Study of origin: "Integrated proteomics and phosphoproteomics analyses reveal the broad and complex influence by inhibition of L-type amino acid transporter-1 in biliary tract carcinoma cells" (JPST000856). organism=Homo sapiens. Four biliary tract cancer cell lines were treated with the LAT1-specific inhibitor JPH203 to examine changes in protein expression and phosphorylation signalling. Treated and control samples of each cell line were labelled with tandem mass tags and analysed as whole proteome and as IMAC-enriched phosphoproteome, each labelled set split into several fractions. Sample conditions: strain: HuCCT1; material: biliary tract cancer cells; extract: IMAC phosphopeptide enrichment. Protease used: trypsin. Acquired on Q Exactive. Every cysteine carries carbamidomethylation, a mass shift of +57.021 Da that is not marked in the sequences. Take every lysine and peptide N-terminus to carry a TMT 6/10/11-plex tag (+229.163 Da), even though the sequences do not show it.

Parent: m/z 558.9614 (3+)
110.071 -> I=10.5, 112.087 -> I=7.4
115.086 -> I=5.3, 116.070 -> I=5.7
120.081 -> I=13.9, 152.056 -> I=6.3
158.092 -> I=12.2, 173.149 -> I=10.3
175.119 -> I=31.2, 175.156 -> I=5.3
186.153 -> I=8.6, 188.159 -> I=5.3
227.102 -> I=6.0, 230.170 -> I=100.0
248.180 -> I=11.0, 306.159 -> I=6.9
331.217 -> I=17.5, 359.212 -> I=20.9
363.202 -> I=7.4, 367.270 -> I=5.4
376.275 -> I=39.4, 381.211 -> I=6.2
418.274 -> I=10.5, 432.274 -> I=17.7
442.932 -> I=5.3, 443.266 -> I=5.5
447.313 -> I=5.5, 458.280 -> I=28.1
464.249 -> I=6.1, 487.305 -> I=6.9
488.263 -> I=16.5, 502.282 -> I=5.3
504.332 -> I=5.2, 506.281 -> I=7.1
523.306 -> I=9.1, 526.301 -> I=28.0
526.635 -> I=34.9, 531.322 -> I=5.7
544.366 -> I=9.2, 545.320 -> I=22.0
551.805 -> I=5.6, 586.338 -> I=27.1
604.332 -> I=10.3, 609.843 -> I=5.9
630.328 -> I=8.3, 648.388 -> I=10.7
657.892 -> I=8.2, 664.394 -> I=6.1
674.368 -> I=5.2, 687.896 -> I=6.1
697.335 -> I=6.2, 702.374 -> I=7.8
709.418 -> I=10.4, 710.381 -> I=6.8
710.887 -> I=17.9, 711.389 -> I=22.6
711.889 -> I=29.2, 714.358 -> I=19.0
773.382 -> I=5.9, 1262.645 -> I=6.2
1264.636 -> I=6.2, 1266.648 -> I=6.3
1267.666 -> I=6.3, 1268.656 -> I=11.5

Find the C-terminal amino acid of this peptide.
Arginine (R).

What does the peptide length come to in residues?
9 residues.

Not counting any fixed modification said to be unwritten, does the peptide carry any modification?
Yes, specifically phosphorylation on S7.

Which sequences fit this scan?
EFKPEIS[Phospho]MR - 0.99

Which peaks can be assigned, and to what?
230.17 → tag ion
526.64 → parent-H3PO4(3+) isotope
175.12 → y(1)
526.30 → parent-H3PO4(3+)
545.32 → b(5)(2+)
359.21 → b(1)
714.36 → y(6)-H3PO4
432.27 → b(3)(2+)
331.22 → a(1)
120.08 → imm. F
158.09 → y(1)-NH3
112.09 → imm. R-NH3
506.28 → b(2)
306.16 → y(2)
609.84 → y(8)-H3PO4(2+)